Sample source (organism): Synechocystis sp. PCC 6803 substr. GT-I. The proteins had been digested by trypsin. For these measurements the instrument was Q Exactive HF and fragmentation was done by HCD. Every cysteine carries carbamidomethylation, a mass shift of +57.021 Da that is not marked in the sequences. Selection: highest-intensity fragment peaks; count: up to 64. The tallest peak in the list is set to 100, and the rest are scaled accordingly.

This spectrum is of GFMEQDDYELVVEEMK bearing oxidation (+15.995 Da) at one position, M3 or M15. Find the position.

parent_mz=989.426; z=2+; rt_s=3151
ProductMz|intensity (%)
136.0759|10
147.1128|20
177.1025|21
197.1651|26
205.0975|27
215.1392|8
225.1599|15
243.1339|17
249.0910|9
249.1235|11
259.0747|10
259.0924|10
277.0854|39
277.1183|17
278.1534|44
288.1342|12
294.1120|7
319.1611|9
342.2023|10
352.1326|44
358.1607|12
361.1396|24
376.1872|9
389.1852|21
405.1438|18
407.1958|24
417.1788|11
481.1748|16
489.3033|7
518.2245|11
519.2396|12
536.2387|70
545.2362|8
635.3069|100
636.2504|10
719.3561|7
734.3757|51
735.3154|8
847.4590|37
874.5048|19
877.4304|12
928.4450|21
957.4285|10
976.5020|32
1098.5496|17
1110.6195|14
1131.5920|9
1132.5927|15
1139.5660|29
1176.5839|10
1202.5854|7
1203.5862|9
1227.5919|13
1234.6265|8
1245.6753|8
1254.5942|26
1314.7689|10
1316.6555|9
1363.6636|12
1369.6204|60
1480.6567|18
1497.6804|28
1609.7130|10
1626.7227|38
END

site: M3 | peptide: GFM(+15.99)EQDDYELVVEEMK. The observation of y4 at 536.2387, y5 at 635.3069 and y11 at 1369.6204 is consistent with M3 and inconsistent with M15.

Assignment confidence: 0.99
Ion assignments:
147.1128  y1
278.1534  y2
407.1958  y3
536.2387  y4
635.3069  y5
734.3757  y6
847.4590  y7
976.5020  y8
1139.5660  y9
1254.5942  y10
1369.6204  y11
1497.6804  y12
1626.7227  y13
205.0975  b2
352.1326  b3
481.1748  b4
389.1852  y3-H2O
518.2245  y4-H2O
1480.6567  y12-NH3
288.1342  b3-CH4SO
417.1788  b4-CH4SO
545.2362  b5-CH4SO
177.1025  a2
957.4285  precursor-CH4SO++
215.1392  int. EL-CO
243.1339  int. EL
249.0910  int. M(+15.99)E-CO
259.0747  int. M(+15.99)E-H2O
259.0924  int. EE
277.0854  int. M(+15.99)E
342.2023  int. ELV
358.1607  int. VEE
405.1438  int. M(+15.99)EQ
136.0759  Y immonium